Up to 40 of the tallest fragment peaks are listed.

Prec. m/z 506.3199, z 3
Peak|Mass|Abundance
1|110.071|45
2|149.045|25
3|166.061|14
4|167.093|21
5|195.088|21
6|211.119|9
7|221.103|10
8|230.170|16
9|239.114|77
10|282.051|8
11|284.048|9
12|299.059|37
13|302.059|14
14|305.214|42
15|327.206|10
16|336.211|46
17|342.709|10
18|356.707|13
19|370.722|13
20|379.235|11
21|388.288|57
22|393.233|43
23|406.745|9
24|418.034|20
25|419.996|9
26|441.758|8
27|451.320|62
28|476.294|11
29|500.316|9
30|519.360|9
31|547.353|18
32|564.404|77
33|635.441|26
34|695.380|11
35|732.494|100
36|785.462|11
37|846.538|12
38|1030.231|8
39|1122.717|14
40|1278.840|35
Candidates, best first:
* THK[+304.2071]NPALK[+304.2071] [secure, 99%]
PTMs: a TMTpro tag on K3 and a TMTpro tag on K8
Molecular formula: C56[13C]14H119N15[15N]4O17
Precursor mass error: -0.2 ppm
Share of listed intensity explained: 65%
Bond coverage: 6 of 7
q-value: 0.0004
Protein: Adenylyl cyclase-associated protein 1 (Cap1, Q08163)
Species: Rattus norvegicus
Observed mass: 1515.938 Da
Residues the ladder does not order: T1-H2
Peak identities: 110.071 imm(H) | 211.119 a2 | 221.103 b2-H2O | 239.114 b2 | 305.214 intact tag | 327.206 b3-H2O++ | 336.211 b3++ | 393.233 b4++ | 441.758 b5++ | 451.320 y1 | 500.316 p-H2O+++ | 519.360 internal K[+304.2071]N-CO | 547.353 internal K[+304.2071]N | 564.404 y2 | 635.441 y3 | 732.494 y4 | 785.462 b4 | 846.538 y5 | 1278.840 y6

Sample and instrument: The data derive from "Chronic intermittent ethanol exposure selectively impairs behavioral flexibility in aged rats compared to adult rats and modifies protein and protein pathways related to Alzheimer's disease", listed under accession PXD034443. Species sampled: Rattus norvegicus. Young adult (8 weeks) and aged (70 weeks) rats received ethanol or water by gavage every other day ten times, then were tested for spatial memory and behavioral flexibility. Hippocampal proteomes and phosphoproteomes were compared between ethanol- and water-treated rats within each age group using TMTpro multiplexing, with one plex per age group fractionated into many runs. Sample details: material: hippocampus; time: young adult (8 weeks old at start); tmt mix: ethanol gavage and water gavage rats; fraction: 7. The digest was prepared with trypsin. These spectra were measured on Q Exactive HF.